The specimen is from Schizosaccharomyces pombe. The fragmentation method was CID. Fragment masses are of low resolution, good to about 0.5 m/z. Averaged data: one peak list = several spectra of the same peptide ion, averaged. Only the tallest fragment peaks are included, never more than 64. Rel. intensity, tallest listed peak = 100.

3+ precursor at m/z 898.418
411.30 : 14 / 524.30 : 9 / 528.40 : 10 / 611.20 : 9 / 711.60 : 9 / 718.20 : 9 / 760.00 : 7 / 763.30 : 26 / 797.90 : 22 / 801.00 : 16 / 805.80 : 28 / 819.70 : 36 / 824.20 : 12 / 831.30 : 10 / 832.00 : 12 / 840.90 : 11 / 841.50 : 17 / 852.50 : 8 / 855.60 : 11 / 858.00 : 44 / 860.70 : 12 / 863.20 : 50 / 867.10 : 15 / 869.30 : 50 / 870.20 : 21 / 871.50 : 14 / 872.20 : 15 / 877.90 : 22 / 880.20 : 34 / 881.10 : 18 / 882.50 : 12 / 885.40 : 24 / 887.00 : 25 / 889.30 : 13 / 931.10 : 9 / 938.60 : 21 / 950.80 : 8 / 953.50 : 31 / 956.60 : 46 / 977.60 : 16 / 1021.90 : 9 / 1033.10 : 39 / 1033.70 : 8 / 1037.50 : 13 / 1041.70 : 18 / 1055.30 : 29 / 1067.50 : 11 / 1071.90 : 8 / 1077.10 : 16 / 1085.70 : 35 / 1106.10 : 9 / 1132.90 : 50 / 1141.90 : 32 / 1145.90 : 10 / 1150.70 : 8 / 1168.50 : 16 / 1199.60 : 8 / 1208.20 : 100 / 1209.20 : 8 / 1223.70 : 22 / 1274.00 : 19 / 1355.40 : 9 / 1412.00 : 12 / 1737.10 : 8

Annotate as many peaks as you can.
y3: 411.30
y4: 524.30
y5: 611.20
y7: 841.50
y8: 956.60
y9: 1055.30
y9^2: 528.40
y14^2: 801.00
b6: 718.20
b7: 831.30
b11: 1355.40
b13^2: 763.30
b14^2: 819.70
b15^2: 869.30
b17^2: 977.60
b19^2: 1085.70
b20^2: 1141.90
b21^2: 1223.70
y9-18: 1037.50
y21-18^2: 1208.20
b18-18^2: 1033.10
b20-18^2: 1132.90
y10 or y20^2: 1168.50
b22^2 or y22^2: 1274.00

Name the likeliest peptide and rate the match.
M[Oxidation]IPEAC[Carbamidomethyl]LFDM[Oxidation]DGLLVDTESIYTK - firm, 99%

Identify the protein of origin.
Putative uncharacterized hydrolase C1020.07 (SPCC1020.07, O59760), residues 1 to 23.

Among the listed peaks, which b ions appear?
b6, b7, b11, b13, b14, b15, b17, b19, b20 and b21.

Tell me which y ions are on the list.
y3, y4, y5, y7, y8, y9 and y14.